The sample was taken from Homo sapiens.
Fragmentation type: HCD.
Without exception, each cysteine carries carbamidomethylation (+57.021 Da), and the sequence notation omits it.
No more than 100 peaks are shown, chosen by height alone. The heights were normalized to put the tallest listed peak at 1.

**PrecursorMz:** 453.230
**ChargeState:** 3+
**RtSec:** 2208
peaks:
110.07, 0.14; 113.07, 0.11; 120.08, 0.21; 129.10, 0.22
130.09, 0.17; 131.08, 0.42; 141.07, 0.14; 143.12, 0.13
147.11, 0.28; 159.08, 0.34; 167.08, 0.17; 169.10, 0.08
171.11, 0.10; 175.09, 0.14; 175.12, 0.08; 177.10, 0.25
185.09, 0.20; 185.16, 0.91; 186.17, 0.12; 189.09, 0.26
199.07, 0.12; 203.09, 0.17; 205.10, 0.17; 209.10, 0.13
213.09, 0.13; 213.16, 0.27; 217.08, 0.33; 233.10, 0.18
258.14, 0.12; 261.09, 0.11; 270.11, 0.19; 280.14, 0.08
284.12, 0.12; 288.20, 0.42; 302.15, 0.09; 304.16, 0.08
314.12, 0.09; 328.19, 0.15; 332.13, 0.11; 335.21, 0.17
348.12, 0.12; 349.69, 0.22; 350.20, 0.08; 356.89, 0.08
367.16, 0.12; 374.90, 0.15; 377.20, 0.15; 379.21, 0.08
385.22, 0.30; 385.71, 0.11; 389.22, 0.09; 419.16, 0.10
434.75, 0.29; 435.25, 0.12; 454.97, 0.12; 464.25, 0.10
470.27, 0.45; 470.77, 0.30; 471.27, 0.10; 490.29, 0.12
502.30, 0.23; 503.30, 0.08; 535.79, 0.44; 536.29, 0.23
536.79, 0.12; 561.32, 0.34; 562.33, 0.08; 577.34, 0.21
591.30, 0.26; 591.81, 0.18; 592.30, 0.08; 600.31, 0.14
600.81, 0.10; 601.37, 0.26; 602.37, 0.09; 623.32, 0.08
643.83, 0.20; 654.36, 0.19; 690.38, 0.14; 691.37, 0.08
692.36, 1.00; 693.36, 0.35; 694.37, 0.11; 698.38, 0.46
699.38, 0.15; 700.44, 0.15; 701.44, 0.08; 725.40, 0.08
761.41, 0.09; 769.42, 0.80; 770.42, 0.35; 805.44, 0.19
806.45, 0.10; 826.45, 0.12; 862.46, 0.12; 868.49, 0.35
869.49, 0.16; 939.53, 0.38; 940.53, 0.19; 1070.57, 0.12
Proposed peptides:
1. ASEMAVAHALTEK (confident, 99%)
Modifications: none
Elemental formula: C57H96N16O20S
Intensity explained: 51%
Organism: Homo sapiens
Precursor neutral mass: 1356.668 Da
Order taken from the database: T11-E12
Labelled peaks:
m/z 110.07: immonium H
m/z 129.10: y1-H2O+
m/z 130.09: y1-NH3+
m/z 131.08: a2+
m/z 141.07: b2-H2O+
m/z 147.11: y1+
m/z 159.08: b2+
m/z 258.14: y2-H2O+
m/z 270.11: b3-H2O+
m/z 280.14: internal-AHA
m/z 302.15: internal-MAV
m/z 314.12: internal-EMA-H2O
m/z 332.13: internal-EMA
m/z 348.12: internal-SEM
m/z 349.69: y6++
m/z 350.20: y6++ isotope
m/z 377.20: y3+
m/z 379.21: internal-AVAH
m/z 385.22: y7++
m/z 385.71: y7++ isotope
m/z 419.16: b4+
m/z 434.75: y8++
m/z 435.25: y8++ isotope
m/z 470.27: y9++
m/z 470.77: y9++ isotope
m/z 471.27: y9++ 2nd isotope
m/z 490.29: y4+
m/z 535.79: y10++
m/z 536.29: y10++ isotope
m/z 536.79: y10++ 2nd isotope
m/z 561.32: y5+
m/z 562.33: y5+ isotope
m/z 591.30: y11-H2O++
m/z 591.81: y11-H2O++ isotope
m/z 592.30: y11-H2O++ 2nd isotope
m/z 600.31: y11++
m/z 600.81: y11++ isotope
m/z 643.83: y12++
m/z 698.38: y6+
m/z 699.38: y6+ isotope
m/z 769.42: y7+
m/z 770.42: y7+ isotope
m/z 868.49: y8+
m/z 869.49: y8+ isotope
m/z 939.53: y9+
m/z 940.53: y9+ isotope
m/z 1070.57: y10+